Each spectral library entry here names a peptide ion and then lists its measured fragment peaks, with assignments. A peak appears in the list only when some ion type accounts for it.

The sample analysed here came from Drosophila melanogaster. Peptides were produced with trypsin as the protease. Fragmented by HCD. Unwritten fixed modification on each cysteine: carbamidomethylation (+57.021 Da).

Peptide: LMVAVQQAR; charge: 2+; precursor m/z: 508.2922
mz=101.072; int=2; id=imm. Q
mz=104.054; int=4; id=imm. M
mz=143.119; int=7; id=int(VA-CO)
mz=158.093; int=2; id=y1-NH3
mz=171.114; int=11; id=int(VA)
mz=175.120; int=10; id=y1
mz=203.122; int=9; id=int(MV-CO)
mz=217.138; int=80; id=a2
mz=228.135; int=2; id=int(VQ)
mz=231.117; int=5; id=int(MV)
mz=245.133; int=58; id=b2
mz=246.156; int=5; id=y2
mz=257.125; int=2; id=int(QQ)
mz=270.183; int=2; id=int(VAV)
mz=301.176; int=2; id=y5++
mz=302.155; int=4; id=int(MVA)
mz=344.202; int=10; id=b3
mz=357.189; int=3; id=y3-NH3
mz=374.216; int=8; id=y3
mz=387.242; int=1; id=a4
mz=415.239; int=4; id=b4
mz=484.263; int=2; id=y4-H2O
mz=485.250; int=3; id=y4-NH3
mz=502.275; int=27; id=y4
mz=601.344; int=37; id=y5
mz=655.356; int=3; id=y6-NH3
mz=672.382; int=86; id=y6
mz=754.425; int=3; id=y7-NH3
mz=771.451; int=100; id=y7
mz=902.492; int=13; id=y8
Match confidence: 0.99

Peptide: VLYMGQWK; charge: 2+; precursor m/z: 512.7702
mz=129.103; int=26; id=y1-H2O
mz=130.087; int=26; id=y1-NH3
mz=136.076; int=46; id=imm. Y
mz=147.113; int=13; id=y1
mz=159.092; int=11; id=imm. W
mz=185.166; int=100; id=a2
mz=213.161; int=36; id=b2
mz=267.117; int=10; id=int(YM-CO)
mz=295.112; int=7; id=int(YM)
mz=317.129; int=8; id=int(MGQ)
mz=333.194; int=21; id=y2
mz=480.194; int=8; id=int(YMGQ)
mz=518.275; int=31; id=y4
mz=649.316; int=40; id=y5
mz=812.379; int=82; id=y6
mz=925.465; int=19; id=y7
Match confidence: 0.99

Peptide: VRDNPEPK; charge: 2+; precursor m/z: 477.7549
mz=101.108; int=4; id=imm. K
mz=129.103; int=49; id=y1-H2O
mz=130.087; int=12; id=y1-NH3
mz=147.113; int=27; id=y1
mz=226.156; int=21; id=y2-H2O
mz=244.167; int=82; id=y2
mz=256.177; int=4; id=b2
mz=371.206; int=7; id=b3
mz=485.250; int=28; id=b4
mz=582.307; int=4; id=b5
mz=683.348; int=30; id=a6
mz=711.345; int=100; id=b6
Match confidence: 0.99

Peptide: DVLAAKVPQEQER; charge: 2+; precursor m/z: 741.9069
mz=175.120; int=11; id=y1
mz=187.109; int=16; id=a2
mz=215.103; int=28; id=b2
mz=328.188; int=34; id=b3
mz=399.225; int=31; id=b4
mz=432.222; int=4; id=y3
mz=470.263; int=17; id=b5
mz=697.429; int=27; id=b7
mz=786.379; int=100; id=y6
mz=885.443; int=30; id=y7
mz=1013.537; int=26; id=y8
mz=1084.577; int=26; id=y9
mz=1155.612; int=17; id=y10
Match confidence: 0.90